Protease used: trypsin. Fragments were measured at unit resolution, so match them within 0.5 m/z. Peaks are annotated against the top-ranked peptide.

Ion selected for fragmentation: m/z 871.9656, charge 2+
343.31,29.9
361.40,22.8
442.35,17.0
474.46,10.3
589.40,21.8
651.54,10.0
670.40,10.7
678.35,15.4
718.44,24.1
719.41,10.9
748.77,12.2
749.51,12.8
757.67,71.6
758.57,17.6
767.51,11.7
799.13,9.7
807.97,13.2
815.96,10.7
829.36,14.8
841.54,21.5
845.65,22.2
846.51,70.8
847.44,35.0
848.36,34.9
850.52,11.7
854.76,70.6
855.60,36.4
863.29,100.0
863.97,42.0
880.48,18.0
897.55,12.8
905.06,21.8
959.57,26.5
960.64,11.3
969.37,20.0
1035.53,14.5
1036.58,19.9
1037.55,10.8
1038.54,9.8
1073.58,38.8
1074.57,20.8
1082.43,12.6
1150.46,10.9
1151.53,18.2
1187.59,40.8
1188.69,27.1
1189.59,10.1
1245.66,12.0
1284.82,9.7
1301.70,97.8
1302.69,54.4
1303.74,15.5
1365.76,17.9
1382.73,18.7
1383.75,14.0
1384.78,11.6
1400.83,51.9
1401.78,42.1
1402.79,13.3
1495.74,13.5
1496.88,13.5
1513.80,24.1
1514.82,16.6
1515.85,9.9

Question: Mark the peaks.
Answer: y3 at 361.40, y4 at 474.46, y5 at 589.40, y6 at 718.44, y7 at 846.51, y8 at 959.57, y9 at 1073.58, y10 at 1187.59, y11 at 1301.70, y11²⁺ at 651.54, y12 at 1400.83, y13 at 1513.80, y13²⁺ at 757.67, b4 at 442.35, b6 at 670.40, b8 at 897.55, b12 at 1382.73, b13 at 1495.74, b8-NH3 at 880.48, b12-NH3 at 1365.76, b3 or y3-H2O at 343.31, prec-H2O²⁺ at 863.29, y6 M+1 at 719.41, y7 M+1 at 847.44, y8 M+1 at 960.64, y9 M+1 at 1074.57, y10 M+1 at 1188.69, y11 M+1 at 1302.69, y12 M+1 at 1401.78, y13 M+1 at 1514.82

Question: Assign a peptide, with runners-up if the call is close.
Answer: {"TQIVNNNIQEDLLTK": "almost certain"}

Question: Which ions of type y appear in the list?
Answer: y3, y4, y5, y6, y7, y8, y9, y10, y11, y12 and y13.

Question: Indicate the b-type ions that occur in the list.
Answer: b4, b6, b8, b12 and b13.

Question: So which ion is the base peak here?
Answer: m/z 863.29: prec-H2O²⁺, the whole peptide after loss of water.